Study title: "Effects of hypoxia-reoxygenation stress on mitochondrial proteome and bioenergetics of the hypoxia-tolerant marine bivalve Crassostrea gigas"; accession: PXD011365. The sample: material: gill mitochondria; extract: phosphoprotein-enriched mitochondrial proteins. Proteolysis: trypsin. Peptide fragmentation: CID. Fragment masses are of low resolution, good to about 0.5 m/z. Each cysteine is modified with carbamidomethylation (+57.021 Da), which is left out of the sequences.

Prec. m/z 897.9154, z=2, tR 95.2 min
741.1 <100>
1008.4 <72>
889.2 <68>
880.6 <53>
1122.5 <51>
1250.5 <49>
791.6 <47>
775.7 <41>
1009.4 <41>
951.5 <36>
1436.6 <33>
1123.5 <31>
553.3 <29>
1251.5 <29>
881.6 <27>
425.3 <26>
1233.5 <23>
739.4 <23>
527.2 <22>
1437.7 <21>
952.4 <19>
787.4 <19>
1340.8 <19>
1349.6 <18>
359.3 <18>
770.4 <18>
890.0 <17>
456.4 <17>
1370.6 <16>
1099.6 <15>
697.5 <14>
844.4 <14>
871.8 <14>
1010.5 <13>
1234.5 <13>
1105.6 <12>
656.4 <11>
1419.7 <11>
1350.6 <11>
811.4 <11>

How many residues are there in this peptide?
Number of residues: 15.

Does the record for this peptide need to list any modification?
No reportable modification.

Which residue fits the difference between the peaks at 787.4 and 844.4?
The separation is 57.0, consistent with glycine (G) at residue mass 57.0.

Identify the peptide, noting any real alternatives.
NMLSVQNGPDWQSYR
Confidence: 0.99

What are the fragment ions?
359.3 = b3 | 425.3 = y3 | 527.2 = b5-H2O | 553.3 = y4 | 656.4 = b6-NH3 | 739.4 = y5 | 770.4 = b7-NH3 | 775.7 = y13++ | 787.4 = b7 | 844.4 = b8 | 889.2 = p-H2O++ | 951.5 = y7 | 952.4 = y7 M+1 | 1008.4 = y8 | 1009.4 = y8 M+1 | 1122.5 = y9 | 1123.5 = y9 M+1 | 1233.5 = y10-NH3 | 1234.5 = y10-NH3 M+1 | 1250.5 = y10 | 1251.5 = y10 M+1 | 1349.6 = y11 | 1350.6 = y11 M+1 | 1370.6 = b12 | 1419.7 = y12-NH3 | 1436.6 = y12 | 1437.7 = y12 M+1

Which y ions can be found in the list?
y3, y4, y5, y7, y8, y9, y10, y11, y12 and y13.